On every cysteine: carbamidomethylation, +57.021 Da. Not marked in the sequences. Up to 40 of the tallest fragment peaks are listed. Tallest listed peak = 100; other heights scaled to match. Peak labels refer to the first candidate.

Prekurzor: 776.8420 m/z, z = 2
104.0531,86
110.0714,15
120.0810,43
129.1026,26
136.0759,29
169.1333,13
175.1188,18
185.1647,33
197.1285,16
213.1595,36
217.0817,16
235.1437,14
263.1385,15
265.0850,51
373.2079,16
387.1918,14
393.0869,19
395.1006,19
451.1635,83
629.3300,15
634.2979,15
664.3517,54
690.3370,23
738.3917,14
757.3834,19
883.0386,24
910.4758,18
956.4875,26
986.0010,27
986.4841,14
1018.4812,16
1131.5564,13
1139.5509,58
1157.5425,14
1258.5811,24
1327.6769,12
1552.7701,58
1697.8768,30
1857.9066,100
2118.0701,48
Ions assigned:
* 265.09 = y2
* 629.33 = b6
* 757.38 = b7
* 956.49 = b9
* 1157.54 = b12
* 1139.55 = b12-H2O
* 104.05 = imm. M
Top hit: TPMSVLQQAGGSMMD
Match probability: 80%
Neutral mass: 1551.669 Da

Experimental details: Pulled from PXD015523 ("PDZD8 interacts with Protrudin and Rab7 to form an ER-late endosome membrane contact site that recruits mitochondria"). Sample source (organism): Homo sapiens. Conditions of this sample: strain: HCT116; material: cells; treatment: DSP crosslinking; extract: immunoprecipitation, on-bead tryptic digest. The digestion used trypsin. Spectra from Q Exactive Plus. Peaks come from MaxQuant's processed lists, in which most multiply charged fragments are given as 1+.